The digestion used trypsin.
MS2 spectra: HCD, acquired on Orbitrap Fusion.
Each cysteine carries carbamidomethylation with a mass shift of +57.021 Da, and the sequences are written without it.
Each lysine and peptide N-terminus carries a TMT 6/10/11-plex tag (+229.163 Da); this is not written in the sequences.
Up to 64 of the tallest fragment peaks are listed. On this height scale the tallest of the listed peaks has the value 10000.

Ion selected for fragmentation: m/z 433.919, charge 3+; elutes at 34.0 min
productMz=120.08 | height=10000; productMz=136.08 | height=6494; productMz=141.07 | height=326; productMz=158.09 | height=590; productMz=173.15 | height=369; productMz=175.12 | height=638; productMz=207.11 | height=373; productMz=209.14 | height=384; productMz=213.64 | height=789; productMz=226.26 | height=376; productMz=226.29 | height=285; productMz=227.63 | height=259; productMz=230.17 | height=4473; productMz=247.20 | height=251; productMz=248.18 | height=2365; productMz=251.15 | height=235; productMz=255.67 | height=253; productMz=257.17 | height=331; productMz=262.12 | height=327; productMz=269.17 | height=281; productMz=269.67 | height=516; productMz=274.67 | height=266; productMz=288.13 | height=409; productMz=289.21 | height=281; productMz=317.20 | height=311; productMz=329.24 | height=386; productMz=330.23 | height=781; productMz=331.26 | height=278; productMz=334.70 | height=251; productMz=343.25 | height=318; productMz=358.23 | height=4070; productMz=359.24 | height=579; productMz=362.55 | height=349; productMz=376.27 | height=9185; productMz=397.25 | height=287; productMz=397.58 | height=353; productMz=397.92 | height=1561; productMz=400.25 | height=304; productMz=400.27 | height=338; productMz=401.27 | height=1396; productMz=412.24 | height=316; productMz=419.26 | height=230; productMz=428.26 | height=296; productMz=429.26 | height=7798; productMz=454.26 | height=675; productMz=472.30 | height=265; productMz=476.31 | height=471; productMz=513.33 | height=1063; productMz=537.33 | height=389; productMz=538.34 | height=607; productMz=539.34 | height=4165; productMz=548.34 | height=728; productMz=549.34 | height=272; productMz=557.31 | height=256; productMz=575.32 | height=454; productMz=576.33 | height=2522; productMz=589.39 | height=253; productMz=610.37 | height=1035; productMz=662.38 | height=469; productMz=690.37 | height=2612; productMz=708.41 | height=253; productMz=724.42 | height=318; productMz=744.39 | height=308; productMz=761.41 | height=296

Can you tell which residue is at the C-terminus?
K, that is, lysine.

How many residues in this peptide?
The peptide is 7 residues long.

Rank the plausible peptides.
{"QAFNAYK": 0.99}

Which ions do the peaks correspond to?
120.08 -> imm F | 136.08 -> imm Y | 230.17 -> tag ion | 262.12 -> int FN | 330.23 -> a1 | 358.23 -> b1 | 376.27 -> y1 | 401.27 -> a2 | 412.24 -> b2-17 | 429.26 -> b2 | 539.34 -> y2 | 548.34 -> a3 | 576.33 -> b3 | 610.37 -> y3 | 662.38 -> a4 | 690.37 -> b4 | 724.42 -> y4 | 744.39 -> b5-17 | 761.41 -> b5

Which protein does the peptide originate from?
Pre-mRNA-processing factor 40 homolog A (PRPF40A, O75400), residues 439 to 445 (not unique: other genes encoding it, 1).

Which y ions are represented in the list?
y1, y2, y3 and y4.